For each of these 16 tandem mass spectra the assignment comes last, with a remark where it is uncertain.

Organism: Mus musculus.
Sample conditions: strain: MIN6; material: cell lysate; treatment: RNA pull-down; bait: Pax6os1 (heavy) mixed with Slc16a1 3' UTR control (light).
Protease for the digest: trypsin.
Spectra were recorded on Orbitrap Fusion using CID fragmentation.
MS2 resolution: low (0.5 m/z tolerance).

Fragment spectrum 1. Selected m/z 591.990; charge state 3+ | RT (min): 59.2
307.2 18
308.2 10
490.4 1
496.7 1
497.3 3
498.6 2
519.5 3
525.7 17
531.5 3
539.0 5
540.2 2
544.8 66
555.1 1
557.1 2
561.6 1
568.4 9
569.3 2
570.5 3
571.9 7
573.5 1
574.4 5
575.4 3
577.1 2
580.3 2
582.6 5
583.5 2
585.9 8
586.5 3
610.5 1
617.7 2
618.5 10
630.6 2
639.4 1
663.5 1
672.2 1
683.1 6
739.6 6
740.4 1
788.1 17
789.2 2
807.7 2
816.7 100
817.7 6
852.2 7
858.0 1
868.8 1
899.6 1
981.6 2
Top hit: AAGPLESSGK[+8.0142]EEITQLK[+8.0142], almost certain, 99%
Fragment assignments:
m/z 497.3: y4
m/z 531.5: y9++
m/z 618.5: y11++
m/z 683.1: y12++
m/z 788.1: y14++
m/z 525.7: y14+++
m/z 816.7: y15++
m/z 544.8: y15+++
m/z 852.2: y16++
m/z 568.4: y16+++

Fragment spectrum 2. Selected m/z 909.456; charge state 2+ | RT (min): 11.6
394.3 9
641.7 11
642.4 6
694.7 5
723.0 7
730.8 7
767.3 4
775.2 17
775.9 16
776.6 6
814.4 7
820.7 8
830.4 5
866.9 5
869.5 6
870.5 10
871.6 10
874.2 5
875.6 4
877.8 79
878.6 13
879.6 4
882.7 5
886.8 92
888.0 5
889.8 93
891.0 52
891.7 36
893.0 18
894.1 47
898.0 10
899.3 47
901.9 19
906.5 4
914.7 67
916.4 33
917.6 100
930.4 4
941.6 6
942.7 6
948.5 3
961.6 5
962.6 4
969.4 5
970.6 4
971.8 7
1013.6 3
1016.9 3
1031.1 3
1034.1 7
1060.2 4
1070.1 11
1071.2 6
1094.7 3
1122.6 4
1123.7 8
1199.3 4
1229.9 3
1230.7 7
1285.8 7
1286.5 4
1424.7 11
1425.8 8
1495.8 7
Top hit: ASM[+15.9949]VQSQEAPK[+8.0142]QDAPAK[+8.0142], about even, 45%
Fragment assignments:
m/z 394.3: y4
m/z 870.5: y8
m/z 941.6: y9
m/z 1285.8: y12
m/z 874.2: y16++
m/z 948.5: b9
m/z 1424.7: b13
m/z 930.4: b9-H2O
m/z 1425.8: b13 M+1

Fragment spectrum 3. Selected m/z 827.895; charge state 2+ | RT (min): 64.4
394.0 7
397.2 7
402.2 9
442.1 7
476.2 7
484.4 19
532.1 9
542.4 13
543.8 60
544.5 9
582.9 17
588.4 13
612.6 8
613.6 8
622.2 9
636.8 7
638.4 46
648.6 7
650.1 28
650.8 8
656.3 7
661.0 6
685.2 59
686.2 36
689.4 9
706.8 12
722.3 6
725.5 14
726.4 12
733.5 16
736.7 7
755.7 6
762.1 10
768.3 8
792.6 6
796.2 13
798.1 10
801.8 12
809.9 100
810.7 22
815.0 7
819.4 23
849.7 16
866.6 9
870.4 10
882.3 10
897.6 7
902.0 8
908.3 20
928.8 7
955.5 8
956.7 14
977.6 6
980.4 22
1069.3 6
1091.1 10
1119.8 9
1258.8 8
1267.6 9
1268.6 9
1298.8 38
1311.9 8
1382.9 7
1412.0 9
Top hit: QDLPNAM[+15.9949]NAAEITDK[+8.0142], less likely, 30%
Fragment assignments:
m/z 484.4: y4
m/z 1298.8: y12
m/z 650.1: y12++
m/z 622.2: b6-NH3
m/z 768.3: b7-H2O
m/z 882.3: b8-H2O
m/z 1267.6: b12-NH3
m/z 1268.6: b12-NH3 M+1

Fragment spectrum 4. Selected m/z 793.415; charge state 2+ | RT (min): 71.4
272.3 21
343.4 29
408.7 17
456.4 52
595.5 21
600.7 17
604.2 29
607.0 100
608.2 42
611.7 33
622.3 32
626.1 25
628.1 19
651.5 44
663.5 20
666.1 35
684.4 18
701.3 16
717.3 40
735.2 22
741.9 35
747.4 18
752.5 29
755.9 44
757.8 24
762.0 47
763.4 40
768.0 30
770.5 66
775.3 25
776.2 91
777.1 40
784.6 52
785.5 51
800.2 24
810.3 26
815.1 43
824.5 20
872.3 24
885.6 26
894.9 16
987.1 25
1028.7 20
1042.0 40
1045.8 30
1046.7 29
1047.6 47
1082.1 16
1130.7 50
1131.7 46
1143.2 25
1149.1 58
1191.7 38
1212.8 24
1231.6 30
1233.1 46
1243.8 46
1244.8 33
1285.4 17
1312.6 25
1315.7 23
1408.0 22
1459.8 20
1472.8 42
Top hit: LAAVDATM[+15.9949]NQVLASR[+10.0083], almost certain, 99%
Fragment assignments:
m/z 272.3: y2
m/z 343.4: y3
m/z 456.4: y4
m/z 1045.8: y9
m/z 1231.6: y11
m/z 666.1: y12++
m/z 1472.8: y14
m/z 1130.7: b11
m/z 1243.8: b12
m/z 885.6: b9-H2O
m/z 784.6: precursor-H2O++
m/z 1244.8: b12 M+1

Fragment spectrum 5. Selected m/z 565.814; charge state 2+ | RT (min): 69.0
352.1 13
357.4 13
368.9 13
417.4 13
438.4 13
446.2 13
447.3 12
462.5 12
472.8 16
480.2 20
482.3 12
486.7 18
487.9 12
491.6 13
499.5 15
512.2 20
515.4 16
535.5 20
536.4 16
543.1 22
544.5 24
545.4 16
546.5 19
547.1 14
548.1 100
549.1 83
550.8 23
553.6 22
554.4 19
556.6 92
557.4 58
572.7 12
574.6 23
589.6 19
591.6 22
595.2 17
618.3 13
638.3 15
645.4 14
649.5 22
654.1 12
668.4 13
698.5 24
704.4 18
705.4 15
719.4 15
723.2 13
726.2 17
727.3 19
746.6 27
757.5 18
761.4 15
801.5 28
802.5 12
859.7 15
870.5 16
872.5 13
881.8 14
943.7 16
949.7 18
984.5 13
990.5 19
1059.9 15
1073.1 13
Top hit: TAVLTAFANGR[+10.0083], almost certain, 98%
Fragment assignments:
m/z 574.6: y5
m/z 645.4: y6
m/z 746.6: y7
m/z 859.7: y8
m/z 704.4: b7
m/z 757.5: b8-H2O
m/z 872.5: b9-NH3
m/z 357.4: a4
m/z 556.6: precursor-H2O++

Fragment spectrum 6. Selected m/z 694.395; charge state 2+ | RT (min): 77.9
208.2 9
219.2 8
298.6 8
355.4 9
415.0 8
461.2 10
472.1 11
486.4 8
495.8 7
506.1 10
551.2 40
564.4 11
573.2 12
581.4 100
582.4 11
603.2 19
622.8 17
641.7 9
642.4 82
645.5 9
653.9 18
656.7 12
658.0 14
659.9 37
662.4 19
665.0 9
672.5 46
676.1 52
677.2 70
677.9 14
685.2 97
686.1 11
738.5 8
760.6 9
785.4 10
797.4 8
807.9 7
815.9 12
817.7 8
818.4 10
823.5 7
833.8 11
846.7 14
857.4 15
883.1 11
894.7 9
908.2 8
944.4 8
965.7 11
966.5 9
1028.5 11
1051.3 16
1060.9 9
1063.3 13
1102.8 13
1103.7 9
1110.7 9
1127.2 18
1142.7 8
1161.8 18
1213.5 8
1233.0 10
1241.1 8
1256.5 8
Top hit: ILPVAASYSTVTR[+10.0083], more likely than not, 70%
Fragment assignments:
m/z 486.4: y4
m/z 823.5: y7
m/z 894.7: y8
m/z 965.7: y9
m/z 1161.8: y11
m/z 581.4: y11++
m/z 1102.8: b11
m/z 797.4: b8-H2O
m/z 685.2: precursor-H2O++
m/z 1103.7: b11 M+1

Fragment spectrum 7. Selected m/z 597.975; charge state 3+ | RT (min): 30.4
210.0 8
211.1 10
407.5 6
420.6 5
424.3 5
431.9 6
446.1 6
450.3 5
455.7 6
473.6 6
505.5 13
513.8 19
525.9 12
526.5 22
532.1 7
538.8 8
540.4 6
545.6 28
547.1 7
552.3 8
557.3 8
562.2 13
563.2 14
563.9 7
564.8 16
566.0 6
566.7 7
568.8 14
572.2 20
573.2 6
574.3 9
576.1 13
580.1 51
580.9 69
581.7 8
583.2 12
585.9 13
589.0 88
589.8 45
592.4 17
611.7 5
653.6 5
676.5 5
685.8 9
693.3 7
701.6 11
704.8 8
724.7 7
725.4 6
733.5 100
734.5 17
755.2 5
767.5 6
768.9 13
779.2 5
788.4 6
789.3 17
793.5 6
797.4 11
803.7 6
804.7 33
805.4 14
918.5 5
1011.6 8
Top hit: TPQPEEGATYEGIQK[+8.0142]K[+8.0142], less likely, 25%
Fragment assignments:
m/z 733.5: y13++
m/z 797.4: y14++
m/z 424.3: b4

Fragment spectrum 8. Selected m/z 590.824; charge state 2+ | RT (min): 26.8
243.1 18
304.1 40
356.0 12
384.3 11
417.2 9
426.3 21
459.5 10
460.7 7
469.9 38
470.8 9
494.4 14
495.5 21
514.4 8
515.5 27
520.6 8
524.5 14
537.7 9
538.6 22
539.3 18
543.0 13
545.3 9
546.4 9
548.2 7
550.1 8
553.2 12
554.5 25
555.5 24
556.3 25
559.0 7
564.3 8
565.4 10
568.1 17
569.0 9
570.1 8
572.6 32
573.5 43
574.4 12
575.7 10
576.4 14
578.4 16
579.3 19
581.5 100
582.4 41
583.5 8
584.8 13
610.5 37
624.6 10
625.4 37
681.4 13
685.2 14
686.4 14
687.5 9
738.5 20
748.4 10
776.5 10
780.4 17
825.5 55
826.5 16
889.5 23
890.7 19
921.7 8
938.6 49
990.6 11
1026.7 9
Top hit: LELSQNQNVK[+8.0142], almost certain, 99%
Fragment assignments:
m/z 610.5: y5
m/z 738.5: y6
m/z 825.5: y7
m/z 938.6: y8
m/z 469.9: y8++
m/z 243.1: b2
m/z 1026.7: b9
m/z 921.7: y8-NH3
m/z 581.5: precursor-H2O++
m/z 826.5: y7 M+1

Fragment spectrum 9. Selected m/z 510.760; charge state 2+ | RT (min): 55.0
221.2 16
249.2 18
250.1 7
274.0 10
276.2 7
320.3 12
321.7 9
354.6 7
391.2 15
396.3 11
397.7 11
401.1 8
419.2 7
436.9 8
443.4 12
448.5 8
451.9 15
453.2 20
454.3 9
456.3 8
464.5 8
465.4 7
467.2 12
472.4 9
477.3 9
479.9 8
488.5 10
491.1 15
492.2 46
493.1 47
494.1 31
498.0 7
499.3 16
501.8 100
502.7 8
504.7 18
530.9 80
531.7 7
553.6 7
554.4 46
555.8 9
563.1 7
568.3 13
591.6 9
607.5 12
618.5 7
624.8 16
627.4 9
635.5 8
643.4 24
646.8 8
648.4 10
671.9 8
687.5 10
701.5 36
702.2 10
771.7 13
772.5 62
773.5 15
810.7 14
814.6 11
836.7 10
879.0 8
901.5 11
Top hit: TFAFTGPNR[+10.0083], almost certain, 99%
Fragment assignments:
m/z 396.3: y3
m/z 453.2: y4
m/z 554.4: y5
m/z 701.5: y6
m/z 772.5: y7
m/z 249.2: b2
m/z 320.3: b3
m/z 467.2: b4
m/z 568.3: b5
m/z 901.5: y8-H2O
m/z 221.2: a2
m/z 501.8: precursor-H2O++
m/z 773.5: y7 M+1

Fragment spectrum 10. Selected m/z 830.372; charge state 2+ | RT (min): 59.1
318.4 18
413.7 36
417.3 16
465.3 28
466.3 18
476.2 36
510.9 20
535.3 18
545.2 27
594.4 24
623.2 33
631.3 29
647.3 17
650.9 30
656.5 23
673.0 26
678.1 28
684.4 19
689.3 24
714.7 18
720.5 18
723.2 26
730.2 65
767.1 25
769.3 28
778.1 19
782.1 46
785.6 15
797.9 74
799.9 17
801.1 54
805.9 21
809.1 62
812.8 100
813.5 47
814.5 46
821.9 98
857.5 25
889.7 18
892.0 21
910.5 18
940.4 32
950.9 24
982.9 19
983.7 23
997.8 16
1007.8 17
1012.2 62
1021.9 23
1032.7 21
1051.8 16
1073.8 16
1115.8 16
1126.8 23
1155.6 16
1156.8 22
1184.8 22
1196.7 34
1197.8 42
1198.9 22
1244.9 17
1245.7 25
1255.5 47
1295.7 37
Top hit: NSYVAGQYDDAASYK[+8.0142], almost certain, 99%
Fragment assignments:
m/z 476.2: y4
m/z 940.4: y8
m/z 1196.7: y11
m/z 1295.7: y12
m/z 730.2: y13++
m/z 535.3: b5
m/z 720.5: b7
m/z 1255.5: b12

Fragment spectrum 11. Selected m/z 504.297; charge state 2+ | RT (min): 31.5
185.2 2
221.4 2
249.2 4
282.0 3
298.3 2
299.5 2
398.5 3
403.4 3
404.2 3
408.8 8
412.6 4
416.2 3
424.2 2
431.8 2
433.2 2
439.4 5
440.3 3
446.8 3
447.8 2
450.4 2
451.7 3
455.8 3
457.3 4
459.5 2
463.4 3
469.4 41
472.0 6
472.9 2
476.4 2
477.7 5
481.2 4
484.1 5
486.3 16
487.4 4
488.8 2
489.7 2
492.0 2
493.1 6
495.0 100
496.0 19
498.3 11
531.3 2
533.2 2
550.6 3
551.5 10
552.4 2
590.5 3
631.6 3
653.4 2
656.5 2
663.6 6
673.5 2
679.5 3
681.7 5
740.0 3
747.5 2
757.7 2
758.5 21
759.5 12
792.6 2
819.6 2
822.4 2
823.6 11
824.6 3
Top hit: LASGQPVGLR[+10.0083], almost certain, 99%
Fragment assignments:
m/z 298.3: y2
m/z 551.5: y5
m/z 679.5: y6
m/z 457.3: b5
m/z 653.4: b7
m/z 823.6: y8 or b9
m/z 495.0: precursor-H2O++
m/z 552.4: y5 M+1

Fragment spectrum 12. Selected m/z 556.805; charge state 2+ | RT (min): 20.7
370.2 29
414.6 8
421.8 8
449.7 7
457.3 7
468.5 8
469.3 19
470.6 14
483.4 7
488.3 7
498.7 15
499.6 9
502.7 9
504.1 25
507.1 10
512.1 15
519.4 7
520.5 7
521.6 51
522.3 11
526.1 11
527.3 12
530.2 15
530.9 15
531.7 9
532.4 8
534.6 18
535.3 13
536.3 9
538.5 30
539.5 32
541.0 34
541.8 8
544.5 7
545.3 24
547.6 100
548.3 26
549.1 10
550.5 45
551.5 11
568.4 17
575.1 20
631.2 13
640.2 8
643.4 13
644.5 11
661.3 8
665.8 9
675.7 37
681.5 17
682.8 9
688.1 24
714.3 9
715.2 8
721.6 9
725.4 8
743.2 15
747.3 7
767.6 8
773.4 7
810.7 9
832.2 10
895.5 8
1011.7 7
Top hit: TGGSEIVVTNK[+8.0142], almost certain, 99%
Fragment assignments:
m/z 370.2: y3
m/z 469.3: y4
m/z 568.4: y5
m/z 681.5: y6
m/z 1011.7: y10
m/z 545.3: b6
m/z 527.3: b6-H2O
m/z 725.4: b8-H2O
m/z 547.6: precursor-H2O++

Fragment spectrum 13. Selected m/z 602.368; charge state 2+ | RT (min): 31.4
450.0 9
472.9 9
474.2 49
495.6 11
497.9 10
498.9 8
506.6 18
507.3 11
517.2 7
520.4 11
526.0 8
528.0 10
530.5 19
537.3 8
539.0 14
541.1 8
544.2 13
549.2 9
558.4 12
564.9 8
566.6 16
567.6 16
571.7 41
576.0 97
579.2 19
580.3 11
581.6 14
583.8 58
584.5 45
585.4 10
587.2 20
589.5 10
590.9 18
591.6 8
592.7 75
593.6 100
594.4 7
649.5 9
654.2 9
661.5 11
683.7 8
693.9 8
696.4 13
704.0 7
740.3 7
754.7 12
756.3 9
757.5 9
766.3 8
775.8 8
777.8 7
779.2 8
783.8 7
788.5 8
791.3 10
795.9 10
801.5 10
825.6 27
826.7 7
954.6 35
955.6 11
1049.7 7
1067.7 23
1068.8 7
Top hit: K[+8.0142]LEAAATALATK[+8.0142], almost certain, 98%
Fragment assignments:
m/z 754.7: y8
m/z 825.6: y9
m/z 954.6: y10
m/z 1067.7: y11
m/z 593.6: precursor-H2O++
m/z 826.7: y9 M+1
m/z 955.6: y10 M+1
m/z 1068.8: y11 M+1

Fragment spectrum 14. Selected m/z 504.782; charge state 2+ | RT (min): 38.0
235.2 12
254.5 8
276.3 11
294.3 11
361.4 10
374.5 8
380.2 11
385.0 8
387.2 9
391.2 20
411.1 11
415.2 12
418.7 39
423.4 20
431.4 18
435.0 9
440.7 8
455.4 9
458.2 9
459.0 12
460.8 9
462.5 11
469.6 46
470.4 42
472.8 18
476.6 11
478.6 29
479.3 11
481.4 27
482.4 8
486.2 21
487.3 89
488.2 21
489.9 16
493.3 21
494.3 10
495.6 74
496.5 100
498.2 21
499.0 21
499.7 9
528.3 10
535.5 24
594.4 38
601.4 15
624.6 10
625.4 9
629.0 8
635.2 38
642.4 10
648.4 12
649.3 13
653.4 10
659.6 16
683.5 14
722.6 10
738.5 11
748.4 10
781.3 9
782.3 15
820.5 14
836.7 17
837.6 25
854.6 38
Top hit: GDNQLNLVK[+8.0142], almost certain, 99%
Fragment assignments:
m/z 481.4: y4
m/z 594.4: y5
m/z 722.6: y6
m/z 836.7: y7
m/z 418.7: y7++
m/z 415.2: b4
m/z 528.3: b5
m/z 642.4: b6
m/z 854.6: b8
m/z 738.5: b7-NH3
m/z 495.6: precursor-H2O++
m/z 482.4: y4 M+1

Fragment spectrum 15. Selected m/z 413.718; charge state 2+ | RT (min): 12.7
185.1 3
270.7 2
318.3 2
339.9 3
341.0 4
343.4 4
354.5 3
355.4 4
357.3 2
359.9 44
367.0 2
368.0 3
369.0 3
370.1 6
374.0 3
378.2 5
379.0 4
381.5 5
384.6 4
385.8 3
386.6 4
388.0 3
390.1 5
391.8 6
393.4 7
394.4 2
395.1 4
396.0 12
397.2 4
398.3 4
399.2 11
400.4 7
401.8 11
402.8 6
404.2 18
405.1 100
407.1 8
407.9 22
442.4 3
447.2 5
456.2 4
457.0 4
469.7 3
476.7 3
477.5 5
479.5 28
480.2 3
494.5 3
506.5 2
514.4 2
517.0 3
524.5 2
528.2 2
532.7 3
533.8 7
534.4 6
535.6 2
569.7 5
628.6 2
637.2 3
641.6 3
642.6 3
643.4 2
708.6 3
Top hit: ALGGEDVR[+10.0083], about even, 40%
Fragment assignments:
m/z 399.2: y3
m/z 528.2: y4
m/z 405.1: precursor-H2O++

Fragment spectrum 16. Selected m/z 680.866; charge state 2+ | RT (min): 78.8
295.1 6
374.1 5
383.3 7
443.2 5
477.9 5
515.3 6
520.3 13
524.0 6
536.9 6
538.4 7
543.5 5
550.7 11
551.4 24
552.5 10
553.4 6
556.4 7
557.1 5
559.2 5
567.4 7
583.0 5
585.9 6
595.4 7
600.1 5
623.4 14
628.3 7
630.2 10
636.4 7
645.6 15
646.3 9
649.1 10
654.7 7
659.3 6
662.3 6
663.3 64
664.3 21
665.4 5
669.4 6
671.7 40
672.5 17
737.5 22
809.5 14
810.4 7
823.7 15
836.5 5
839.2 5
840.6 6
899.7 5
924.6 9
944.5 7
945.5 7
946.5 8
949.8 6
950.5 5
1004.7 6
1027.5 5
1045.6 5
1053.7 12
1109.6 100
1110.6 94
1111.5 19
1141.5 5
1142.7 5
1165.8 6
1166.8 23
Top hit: GHLETPIWIER[+10.0083], more likely than not, 65%
Fragment assignments:
m/z 823.7: y6
m/z 924.6: y7
m/z 1053.7: y8
m/z 1166.8: y9
m/z 538.4: b5
m/z 595.4: y4-H2O
m/z 520.3: b5-H2O
m/z 671.7: precursor-H2O++